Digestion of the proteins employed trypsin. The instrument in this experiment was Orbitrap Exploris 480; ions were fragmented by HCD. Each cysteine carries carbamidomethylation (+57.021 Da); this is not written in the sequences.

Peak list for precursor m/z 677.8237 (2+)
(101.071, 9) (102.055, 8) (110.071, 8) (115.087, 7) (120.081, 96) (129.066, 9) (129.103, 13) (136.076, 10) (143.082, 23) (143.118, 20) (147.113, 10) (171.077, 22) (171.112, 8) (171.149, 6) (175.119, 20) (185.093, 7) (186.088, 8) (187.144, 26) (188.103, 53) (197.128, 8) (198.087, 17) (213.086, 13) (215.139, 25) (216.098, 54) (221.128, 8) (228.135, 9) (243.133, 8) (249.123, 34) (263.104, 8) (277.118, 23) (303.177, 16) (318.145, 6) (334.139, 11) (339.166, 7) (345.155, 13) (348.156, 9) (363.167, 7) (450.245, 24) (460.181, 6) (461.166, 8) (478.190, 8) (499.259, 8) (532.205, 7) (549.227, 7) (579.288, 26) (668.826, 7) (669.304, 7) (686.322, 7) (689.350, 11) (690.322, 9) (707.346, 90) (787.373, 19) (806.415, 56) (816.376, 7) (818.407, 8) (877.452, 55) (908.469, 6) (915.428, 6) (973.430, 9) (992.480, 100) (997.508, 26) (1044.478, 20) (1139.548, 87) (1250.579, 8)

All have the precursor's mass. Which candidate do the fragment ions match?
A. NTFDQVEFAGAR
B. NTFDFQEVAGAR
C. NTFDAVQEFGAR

The answer is NTFDAVQEFGAR, option C.

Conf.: 99%
Ion assignments: y9 992.480 | imm. F 120.081 | y6 707.346 | y10 1139.548 | y7 806.415 | y8 877.452 | b2 216.098 | a2 188.103 | internal TF 249.123 | y5 579.288 | y4 450.245 | internal EF 277.118 | y1 175.119 | internal AV-CO 143.118 | b2-H2O 198.087 | y3 303.177 | b3-H2O 345.155 | internal FDA 334.139 | internal GA 129.066 | y6-NH3 690.322 | imm. Q 101.071 | internal VQ 228.135 | b4-NH3 461.166 | internal TF-CO 221.128 | internal FD 263.104 | imm. E 102.055 | internal AV 171.112 | b4 478.190 | b5 549.227 | b5-NH3 532.205 | b3 363.167 | prec-NH3(2+) 669.304 | b4-H2O 460.181